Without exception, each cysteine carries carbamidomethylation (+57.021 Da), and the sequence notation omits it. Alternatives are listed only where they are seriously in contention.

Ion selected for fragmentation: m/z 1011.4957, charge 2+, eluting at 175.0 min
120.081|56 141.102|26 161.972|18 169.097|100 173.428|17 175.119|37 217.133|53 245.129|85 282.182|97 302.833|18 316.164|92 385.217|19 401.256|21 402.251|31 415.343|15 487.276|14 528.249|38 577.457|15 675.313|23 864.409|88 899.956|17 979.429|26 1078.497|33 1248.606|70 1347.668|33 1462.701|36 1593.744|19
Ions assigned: 175.12 y1 +R; 402.25 y3 +NL; 864.41 y7; 979.43 y8 +D; 1078.50 y9 +V; 1248.61 y11 +GI; 1347.67 y12 +V; 1462.70 y13 +D; 1593.74 y14 +M; 245.13 b2 +FP; 316.16 b3 +A; 675.31 b6 +LMD; 385.22 y3-NH3; 217.13 a2; 141.10 int PA-CO; 169.10 int PA; 282.18 int PAL; 528.25 int PALMD; 120.08 immonium F
Candidates, best first:
* FPALMDVGIVDMMAENLR (0.99)
Modifications: none
Formula: C88H144N22O26S3
Error: -0.8 ppm
Share of listed intensity explained: 88%
From protein: Membrane protein (perM, B4EY81)
Protein's organism: Proteus mirabilis

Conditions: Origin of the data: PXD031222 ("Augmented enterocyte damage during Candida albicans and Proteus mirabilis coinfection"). Species in the dataset: Candida albicans and Proteus mirabilis HI4320. Sample details: strain: HI4320; medium: KBM cell culture medium; treatment: none (unconditioned medium); time: 5 h. Protease for the digest: trypsin. MS/MS acquired on Q Exactive HF.